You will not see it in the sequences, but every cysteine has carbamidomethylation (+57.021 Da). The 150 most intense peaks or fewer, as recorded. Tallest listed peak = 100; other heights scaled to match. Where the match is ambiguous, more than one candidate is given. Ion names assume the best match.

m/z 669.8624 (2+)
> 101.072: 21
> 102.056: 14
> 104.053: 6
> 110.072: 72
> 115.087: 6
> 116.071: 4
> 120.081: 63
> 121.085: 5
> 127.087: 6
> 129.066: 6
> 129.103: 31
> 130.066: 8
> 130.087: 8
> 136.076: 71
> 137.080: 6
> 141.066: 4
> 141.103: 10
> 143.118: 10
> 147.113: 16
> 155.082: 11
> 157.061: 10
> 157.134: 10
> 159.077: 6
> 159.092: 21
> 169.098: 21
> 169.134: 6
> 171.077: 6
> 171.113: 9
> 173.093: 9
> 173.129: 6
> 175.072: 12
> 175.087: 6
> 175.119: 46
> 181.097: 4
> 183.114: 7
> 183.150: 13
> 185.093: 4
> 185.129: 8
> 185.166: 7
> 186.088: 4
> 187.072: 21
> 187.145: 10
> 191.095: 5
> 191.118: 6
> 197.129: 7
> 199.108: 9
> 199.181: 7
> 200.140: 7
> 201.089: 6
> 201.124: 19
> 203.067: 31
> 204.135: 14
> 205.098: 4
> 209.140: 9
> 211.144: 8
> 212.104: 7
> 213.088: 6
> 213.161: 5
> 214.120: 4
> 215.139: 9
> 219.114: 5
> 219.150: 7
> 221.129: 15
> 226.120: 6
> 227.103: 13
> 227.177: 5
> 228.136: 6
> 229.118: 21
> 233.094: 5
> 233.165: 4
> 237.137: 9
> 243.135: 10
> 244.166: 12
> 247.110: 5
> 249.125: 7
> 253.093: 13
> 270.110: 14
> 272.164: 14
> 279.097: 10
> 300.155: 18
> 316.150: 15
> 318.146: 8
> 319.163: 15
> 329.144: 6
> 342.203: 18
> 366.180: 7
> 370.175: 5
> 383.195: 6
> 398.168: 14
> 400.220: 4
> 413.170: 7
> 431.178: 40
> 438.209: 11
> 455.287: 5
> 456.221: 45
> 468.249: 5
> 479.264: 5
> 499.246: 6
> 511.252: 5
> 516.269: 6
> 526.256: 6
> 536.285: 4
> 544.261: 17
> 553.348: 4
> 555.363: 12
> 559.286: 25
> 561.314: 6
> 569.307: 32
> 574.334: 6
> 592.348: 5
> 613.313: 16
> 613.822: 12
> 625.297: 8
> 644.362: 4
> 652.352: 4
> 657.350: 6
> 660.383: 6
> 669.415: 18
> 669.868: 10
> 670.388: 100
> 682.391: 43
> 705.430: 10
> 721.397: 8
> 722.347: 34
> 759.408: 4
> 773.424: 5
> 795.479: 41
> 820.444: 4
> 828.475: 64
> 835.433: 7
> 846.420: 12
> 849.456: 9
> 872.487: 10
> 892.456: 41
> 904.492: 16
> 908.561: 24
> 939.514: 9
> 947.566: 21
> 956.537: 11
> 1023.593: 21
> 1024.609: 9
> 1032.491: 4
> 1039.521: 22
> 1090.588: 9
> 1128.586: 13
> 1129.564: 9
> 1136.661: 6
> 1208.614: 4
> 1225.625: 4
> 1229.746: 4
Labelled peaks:
110.072 Imm-H
129.103 y1-H2O+
130.087 y1-NH3+
147.113 y1+
175.072 a2+
203.067 b2+
204.135 y2+
316.150 b3+
319.163 y3+
342.203 int LDL
366.180 int LHD
413.170 b4-H2O+
431.178 b4+
438.209 y4-H2O+
455.287 int LDLL
456.221 y4+
479.264 int LLHD
516.269 a5+
526.256 b5-H2O+
544.261 b5+
569.307 y5+
657.350 b6+
669.868 parent++
682.391 y6+
795.479 y7+
908.561 y8+
1023.593 y9+
1136.661 y10+
Peptide call: SDLDLLLLHDGK
How sure: probable, 90%
PTMs: none | Elemental formula: C59H99N15O20 | Monoisotopic mass: 1337.7191 Da | Precursor error: -6.6 ppm | Matched intensity: 28% | Cleavages seen: 10 of 11 | Precursor neutral mass: 1337.710 Da | Residues whose order the peaks leave open: S1-D2

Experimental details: In terms of species, the sample is from Streptomyces rimosus subsp. rimosus. Sample details: material: cells. Protease: trypsin. The spectra were recorded on Q Exactive HF. Peaks come from MaxQuant's processed lists, in which most multiply charged fragments are given as 1+.